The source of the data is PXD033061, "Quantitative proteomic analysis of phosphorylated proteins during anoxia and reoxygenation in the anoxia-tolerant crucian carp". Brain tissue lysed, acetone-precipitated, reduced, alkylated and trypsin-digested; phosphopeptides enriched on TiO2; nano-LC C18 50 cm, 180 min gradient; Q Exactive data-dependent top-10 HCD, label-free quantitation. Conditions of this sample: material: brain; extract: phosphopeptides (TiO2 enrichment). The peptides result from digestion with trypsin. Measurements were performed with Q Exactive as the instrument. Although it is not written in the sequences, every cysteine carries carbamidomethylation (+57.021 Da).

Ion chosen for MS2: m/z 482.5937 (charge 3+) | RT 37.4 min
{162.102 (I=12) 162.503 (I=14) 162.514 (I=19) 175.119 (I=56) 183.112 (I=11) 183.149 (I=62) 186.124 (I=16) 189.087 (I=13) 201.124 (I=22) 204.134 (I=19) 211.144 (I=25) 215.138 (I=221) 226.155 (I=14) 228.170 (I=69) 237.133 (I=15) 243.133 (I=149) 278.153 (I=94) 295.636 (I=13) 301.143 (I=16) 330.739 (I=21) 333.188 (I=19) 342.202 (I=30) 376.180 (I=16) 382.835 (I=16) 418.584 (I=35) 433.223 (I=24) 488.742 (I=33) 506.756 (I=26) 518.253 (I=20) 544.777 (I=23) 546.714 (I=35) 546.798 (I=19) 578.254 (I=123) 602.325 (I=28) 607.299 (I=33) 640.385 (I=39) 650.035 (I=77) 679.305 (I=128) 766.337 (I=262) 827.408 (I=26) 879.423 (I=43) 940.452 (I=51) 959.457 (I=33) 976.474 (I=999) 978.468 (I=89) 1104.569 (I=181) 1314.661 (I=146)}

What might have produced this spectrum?
LEVKPLSTGNEMK
How sure: 99%
Lower-ranked matches: none

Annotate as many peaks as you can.
internal-LS-H2O at 183.112; internal-PL-CO at 183.149; internal-ST at 189.087; internal-LS at 201.124; internal-PL at 211.144; a2 at 215.138; internal-KP at 226.155; internal-VK at 228.170; b2 at 243.133; y2 at 278.153; b3 at 342.202; y9 2+ at 488.742; y5 at 578.254; y11 2+ at 602.325; y6 at 679.305; y7 at 766.337; y8 at 879.423; y9 at 976.474; y10 at 1104.569; y12-H2O at 1314.661

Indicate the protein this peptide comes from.
Neural cell adhesion molecule 1-like isoform X1 (LOC113038587, A0A6P6IZU5, Carassius auratus), residues 629 to 641.

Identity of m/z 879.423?
m/z 879.423 corresponds to y8, i.e. the last 8 residues (LSTGNEMK), charge 1+.

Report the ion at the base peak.
m/z 976.474 is assigned as y9, that is, the last 9 residues (PLSTGNEMK), charge 1+.